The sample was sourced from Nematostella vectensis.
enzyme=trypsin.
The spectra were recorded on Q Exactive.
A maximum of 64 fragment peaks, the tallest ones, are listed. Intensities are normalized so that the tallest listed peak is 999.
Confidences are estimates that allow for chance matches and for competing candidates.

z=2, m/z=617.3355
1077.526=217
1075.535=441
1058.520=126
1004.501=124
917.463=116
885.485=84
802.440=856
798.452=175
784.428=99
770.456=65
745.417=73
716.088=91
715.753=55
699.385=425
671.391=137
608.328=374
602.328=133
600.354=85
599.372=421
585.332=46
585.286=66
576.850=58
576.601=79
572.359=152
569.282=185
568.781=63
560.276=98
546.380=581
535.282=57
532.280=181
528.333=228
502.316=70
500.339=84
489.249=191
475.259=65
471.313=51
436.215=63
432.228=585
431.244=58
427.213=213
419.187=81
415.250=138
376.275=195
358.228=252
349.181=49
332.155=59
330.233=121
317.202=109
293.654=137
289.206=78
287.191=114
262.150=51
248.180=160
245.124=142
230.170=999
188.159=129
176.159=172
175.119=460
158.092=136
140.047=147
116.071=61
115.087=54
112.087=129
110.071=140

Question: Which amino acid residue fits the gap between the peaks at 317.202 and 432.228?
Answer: Observed difference: 115.026. Matching residue: aspartate (D). Residue mass: 115.027.

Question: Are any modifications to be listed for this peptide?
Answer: Yes: a TMT 6/10/11-plex tag on the N-terminus.

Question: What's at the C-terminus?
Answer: Arginine, i.e. R.

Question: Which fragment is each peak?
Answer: [(175.119, "y1+ +R"), (262.150, "y2+ +S"), (349.181, "y3+ +S"), (436.215, "y4+ +S"), (535.282, "y5+ +V"), (745.417, "y7+ +PI"), (802.440, "y8+ +G"), (917.463, "y9+ +D"), (317.202, "b1+ +(tmt)-S"), (432.228, "b2+ +D"), (489.249, "b3+ +G"), (699.385, "b5+ +PI"), (798.452, "b6+ +V"), (885.485, "b7+ +S"), (158.092, "y1-NH3+"), (245.124, "y2-NH3+"), (332.155, "y3-NH3+"), (419.187, "y4-NH3+"), (784.428, "y8-H2O+"), (289.206, "a1+"), (671.391, "a5+"), (770.456, "a6+"), (608.328, "parent-H2O++"), (112.087, "immonium R-NH3"), (230.170, "cleaved tag")]

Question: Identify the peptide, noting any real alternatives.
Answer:
- (tmt)-SDGPIVSSSR (99%)